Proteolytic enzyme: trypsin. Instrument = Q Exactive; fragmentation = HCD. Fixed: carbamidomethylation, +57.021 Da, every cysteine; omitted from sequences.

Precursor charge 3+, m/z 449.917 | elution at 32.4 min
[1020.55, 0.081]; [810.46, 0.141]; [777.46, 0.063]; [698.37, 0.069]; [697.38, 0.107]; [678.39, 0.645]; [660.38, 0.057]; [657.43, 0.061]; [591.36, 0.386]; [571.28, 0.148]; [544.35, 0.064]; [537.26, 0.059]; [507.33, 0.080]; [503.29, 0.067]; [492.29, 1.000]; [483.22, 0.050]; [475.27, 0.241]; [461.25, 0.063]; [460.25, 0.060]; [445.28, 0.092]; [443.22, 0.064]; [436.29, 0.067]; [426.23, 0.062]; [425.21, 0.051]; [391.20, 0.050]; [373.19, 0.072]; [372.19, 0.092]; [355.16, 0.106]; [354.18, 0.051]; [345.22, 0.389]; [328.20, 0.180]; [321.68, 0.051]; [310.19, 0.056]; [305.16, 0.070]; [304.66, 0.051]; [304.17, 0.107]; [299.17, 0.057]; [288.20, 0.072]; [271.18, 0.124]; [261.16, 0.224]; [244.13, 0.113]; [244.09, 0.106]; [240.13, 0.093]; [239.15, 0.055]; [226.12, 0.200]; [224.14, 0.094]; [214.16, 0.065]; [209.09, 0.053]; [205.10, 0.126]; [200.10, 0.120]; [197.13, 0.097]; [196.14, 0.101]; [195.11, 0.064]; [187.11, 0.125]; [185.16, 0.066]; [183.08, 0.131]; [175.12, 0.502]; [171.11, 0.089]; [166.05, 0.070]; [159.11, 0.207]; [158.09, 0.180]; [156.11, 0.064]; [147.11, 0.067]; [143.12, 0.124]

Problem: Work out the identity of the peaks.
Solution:
175.12 y1
288.20 y2
345.22 y3
492.29 y4
591.36 y5
678.39 y6
777.46 y7
1020.55 y9
200.10 b2
328.20 b3
443.22 b4
571.28 b5
158.09 y1-17
271.18 y2-17
475.27 y4-17
660.38 y6-18
183.08 b2-17
310.19 b3-18
425.21 b4-18
143.12 GL-28 internal
159.11 VS-28 internal
171.11 GL internal
187.11 VS internal
205.10 FG internal
244.09 DQ internal
244.13 KD internal
304.17 VFG internal
372.19 QKD internal

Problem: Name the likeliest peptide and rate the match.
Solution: AQKDQVSVFGLR - high